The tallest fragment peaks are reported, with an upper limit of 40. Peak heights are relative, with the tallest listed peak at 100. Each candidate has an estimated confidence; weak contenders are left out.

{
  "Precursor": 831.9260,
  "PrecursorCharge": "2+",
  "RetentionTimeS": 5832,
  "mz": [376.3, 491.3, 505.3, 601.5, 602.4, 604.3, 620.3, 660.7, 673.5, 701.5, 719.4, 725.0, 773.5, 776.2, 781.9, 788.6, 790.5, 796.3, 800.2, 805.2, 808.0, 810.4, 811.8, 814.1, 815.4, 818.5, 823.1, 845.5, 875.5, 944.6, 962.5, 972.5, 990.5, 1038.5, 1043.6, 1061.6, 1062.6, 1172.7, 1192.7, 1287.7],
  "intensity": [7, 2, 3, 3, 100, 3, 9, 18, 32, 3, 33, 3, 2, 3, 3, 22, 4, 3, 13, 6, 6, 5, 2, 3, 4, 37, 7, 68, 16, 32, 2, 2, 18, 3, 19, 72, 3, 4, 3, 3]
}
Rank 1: DVEFEVVGDAPEK(+229.16) (confidence 99%)
Modifications: a TMT 6/10/11-plex tag on K13 | Elemental formula: C71[13C]4H116N15[15N]O26 | Calculated mass: 1661.8351 Da | Error: +1.4 ppm | Matched intensity: 90% | Backbone bonds with an ion: 11 of 12 | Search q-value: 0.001 | Protein match: SUMO-activating enzyme subunit 2 (UBA2, Q9UBT2) | Taxon: Homo sapiens | Order taken from the database: D1-V2
Fragment ions: 376.3: y1 +K(+229.16), 505.3: y2 +E, 602.4: y3 +P, 673.5: y4 +A, 788.6: y5 +D, 845.5: y6 +G, 944.6: y7 +V, 1043.6: y8 +V, 1172.7: y9 +E, 660.7: y10^2+ +F, 725.0: y11^2+ +E, 491.3: b4, 620.3: b5 +E, 719.4: b6 +V, 818.5: b7 +V, 875.5: b8 +G, 990.5: b9 +D, 1061.6: b10 +A, 1287.7: b12 +PE, 701.5: b6-H2O, 972.5: b9-H2O, 790.5: a7, 962.5: a9, 823.1: precursor-H2O^2+, 1062.6: b10 iso1

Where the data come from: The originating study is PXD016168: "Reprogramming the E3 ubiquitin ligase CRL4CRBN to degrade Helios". Organism: Homo sapiens. The sample: run type: fraction series; strain: Jurkat; material: cells; health: T-cell acute lymphoblastic leukemia cell line; time: 4 hours; tmt channels: vehicle (DMSO) x3, ALV1 1 µM, ALV2 1 µM; fraction: 21. The sample was digested using trypsin. The instrument was Orbitrap Fusion Lumos, and the fragmentation method was CID. MS2 resolution: low (0.5 m/z tolerance).